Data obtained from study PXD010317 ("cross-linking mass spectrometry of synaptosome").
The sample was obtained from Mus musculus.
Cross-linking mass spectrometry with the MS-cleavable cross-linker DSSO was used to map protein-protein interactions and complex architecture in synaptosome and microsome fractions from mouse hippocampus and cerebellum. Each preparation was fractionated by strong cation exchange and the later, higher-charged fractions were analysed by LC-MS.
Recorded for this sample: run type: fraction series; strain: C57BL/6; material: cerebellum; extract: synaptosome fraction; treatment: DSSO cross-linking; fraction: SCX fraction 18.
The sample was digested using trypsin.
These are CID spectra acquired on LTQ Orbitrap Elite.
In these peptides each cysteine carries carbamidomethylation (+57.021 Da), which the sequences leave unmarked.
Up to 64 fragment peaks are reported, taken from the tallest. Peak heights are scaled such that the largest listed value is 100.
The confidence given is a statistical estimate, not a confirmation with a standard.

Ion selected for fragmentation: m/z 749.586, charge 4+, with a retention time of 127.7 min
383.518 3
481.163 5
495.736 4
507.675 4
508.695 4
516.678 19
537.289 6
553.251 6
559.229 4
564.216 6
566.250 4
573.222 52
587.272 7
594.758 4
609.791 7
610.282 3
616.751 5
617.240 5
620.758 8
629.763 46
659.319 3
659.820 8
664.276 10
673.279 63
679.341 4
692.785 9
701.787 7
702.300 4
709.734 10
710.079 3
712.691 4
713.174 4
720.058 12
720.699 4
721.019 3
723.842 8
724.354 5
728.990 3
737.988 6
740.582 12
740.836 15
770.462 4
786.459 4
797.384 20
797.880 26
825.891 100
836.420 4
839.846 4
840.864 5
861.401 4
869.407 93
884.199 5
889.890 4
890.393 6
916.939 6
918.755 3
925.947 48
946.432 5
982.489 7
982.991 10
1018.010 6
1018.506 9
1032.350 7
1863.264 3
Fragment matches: {"y9++": 495.736, "y10++": 553.251, "y11++": 609.791, "y12++": 659.319, "y13++": 723.842, "y14++": 797.384, "y15++": 825.891, "y16++": 869.407, "y17++": 925.947, "y18++": 982.489, "y19++": 1018.010, "b8++": 481.163, "b9": 1032.350, "b9++": 516.678, "b10++": 573.222, "b11++": 629.763, "b12++": 673.279, "b13++": 701.787, "b15++": 839.846, "y17-H2O++": 916.939, "b9-H2O++": 507.675, "b10-H2O++": 564.216, "b11-H2O++": 620.758, "b12-H2O++": 664.276, "b13-H2O++": 692.785, "y14++ 13C": 797.880, "y18++ 13C": 982.991, "y19++ 13C": 1018.506}
Peptide candidates:
* ESHCSCAEALLSGFEVIDDSRESSGPR: 90%
PTMs: only the fixed ones; Theoretical neutral mass: 2994.3084 Da; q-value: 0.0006; Neutral mass: 2994.315 Da